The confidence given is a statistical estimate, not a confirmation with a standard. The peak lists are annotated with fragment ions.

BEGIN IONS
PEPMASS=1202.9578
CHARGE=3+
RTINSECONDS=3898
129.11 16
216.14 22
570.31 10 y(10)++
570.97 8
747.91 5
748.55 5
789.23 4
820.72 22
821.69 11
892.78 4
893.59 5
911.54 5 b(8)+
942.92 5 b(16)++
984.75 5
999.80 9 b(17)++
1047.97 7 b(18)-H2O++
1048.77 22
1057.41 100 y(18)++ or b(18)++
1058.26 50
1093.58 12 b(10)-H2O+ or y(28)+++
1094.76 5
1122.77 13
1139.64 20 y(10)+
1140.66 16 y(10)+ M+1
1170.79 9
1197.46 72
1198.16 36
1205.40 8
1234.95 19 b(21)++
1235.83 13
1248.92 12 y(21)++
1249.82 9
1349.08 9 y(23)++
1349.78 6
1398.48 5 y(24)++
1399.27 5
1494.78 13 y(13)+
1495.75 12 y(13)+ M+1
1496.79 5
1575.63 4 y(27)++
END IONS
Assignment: ELSKPEKVSIPERYVELDPEEPPSLEELQAR
Certainty: fairly high, 90%
Calculated mass: 3605.8465 Da
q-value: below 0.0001
Neutral mass: 3605.852 Da
Order not shown by the fragments: E1-K4, P5-K7, S9-I10, P11-E16, P19-E21, P22-R31

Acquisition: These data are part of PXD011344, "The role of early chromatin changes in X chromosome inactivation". The sample material stems from Mus musculus. Digest: trypsin. Spectra were acquired by HCD fragmentation; the instrument was Orbitrap Fusion. Fragment m/z values are accurate only to about 0.5.